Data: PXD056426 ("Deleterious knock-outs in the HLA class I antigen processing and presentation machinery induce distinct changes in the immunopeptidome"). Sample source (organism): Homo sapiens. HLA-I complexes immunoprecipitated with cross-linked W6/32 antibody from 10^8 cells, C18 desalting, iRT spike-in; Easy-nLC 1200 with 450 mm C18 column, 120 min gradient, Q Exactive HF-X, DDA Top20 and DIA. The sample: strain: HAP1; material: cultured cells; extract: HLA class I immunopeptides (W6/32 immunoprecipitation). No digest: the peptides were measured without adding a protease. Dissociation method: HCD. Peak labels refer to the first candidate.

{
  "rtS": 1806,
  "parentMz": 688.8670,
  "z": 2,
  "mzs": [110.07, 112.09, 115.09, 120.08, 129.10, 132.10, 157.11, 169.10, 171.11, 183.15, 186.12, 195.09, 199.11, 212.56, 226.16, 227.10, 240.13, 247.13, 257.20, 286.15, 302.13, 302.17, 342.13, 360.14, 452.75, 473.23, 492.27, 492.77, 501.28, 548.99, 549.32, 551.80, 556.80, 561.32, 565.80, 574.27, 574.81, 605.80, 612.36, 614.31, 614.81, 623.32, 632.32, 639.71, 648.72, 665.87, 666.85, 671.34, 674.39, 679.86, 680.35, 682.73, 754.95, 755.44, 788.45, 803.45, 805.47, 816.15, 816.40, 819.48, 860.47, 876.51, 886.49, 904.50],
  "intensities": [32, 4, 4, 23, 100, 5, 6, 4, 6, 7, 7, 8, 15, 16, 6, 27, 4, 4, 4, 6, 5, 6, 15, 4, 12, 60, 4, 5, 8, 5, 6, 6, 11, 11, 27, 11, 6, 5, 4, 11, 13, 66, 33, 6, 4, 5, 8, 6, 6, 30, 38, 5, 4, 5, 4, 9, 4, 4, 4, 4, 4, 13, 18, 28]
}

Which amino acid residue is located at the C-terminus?
L/I (leucine or isoleucine).

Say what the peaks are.
ion	m/z
y1	132.10
y2	247.13
y4	473.23
y5	574.27
y7	816.40
b2	286.15
b4	561.32
b6	803.45
b7	904.50
b7^2+	452.75
b8^2+	501.28
b9^2+	565.80
b10^2+	623.32
b7-18	886.49
b8-18^2+	492.27
b8-17^2+	492.77
b9-18^2+	556.80
b10-18^2+	614.31
a7	876.51
parent-18^2+	679.86
parent-17^2+	680.35
internal-TP-28	171.11
internal-TP	199.11
internal-PE	227.10
internal-KK	257.20
internal-PED	342.13
Imm-R-17	112.09
Imm-F	120.08
b10-18^2+ M+1	614.81

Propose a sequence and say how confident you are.
REFKKNTPEDL (prob. 0.99)

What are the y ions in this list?
y1, y2, y4, y5 and y7.